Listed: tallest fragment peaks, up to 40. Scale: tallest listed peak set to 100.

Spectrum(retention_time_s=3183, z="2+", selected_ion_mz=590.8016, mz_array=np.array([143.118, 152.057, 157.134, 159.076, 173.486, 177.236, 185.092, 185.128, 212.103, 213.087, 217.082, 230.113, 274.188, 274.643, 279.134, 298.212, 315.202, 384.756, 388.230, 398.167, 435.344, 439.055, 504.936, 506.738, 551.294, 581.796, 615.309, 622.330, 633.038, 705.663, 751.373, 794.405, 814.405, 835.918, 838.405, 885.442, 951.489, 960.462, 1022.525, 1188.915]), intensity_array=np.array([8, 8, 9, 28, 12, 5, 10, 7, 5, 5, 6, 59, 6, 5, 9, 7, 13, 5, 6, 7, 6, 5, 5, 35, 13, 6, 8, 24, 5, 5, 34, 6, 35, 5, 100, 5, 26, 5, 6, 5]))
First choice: TGALSEAYNVR (confident)
PTMs: none
Chemical formula: C50H81N15O18
Monoisotopic mass: 1179.5884 Da
Share of listed intensity explained: 60%
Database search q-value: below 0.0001
From protein: DNA damage-binding protein 1 (CHLRE_10g432000v5, A0A2K3D9X5)
Location: 160-170
Precursor neutral mass: 1179.589 Da
Order taken from the database: T1-G2, V10-R11
Identified fragments:
m/z 157.134: internal-AL-CO
m/z 159.076: b2
m/z 185.128: internal-AL
m/z 212.103: b3-H2O
m/z 217.082: internal-SE
m/z 230.113: b3
m/z 274.188: y2
m/z 388.230: y3
m/z 551.294: y4
m/z 581.796: parent-H2O^2
m/z 622.330: y5
m/z 751.373: y6
m/z 838.405: y7
m/z 951.489: y8
m/z 1022.525: y9

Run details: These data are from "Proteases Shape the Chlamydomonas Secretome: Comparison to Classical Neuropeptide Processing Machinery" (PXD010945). Sample species: Chlamydomonas reinhardtii. Sample conditions: material: soluble secretome of mating gametes; extract: SDS-PAGE gel slice, tryptic digest. Digestion: trypsin. Data were collected on Orbitrap Fusion.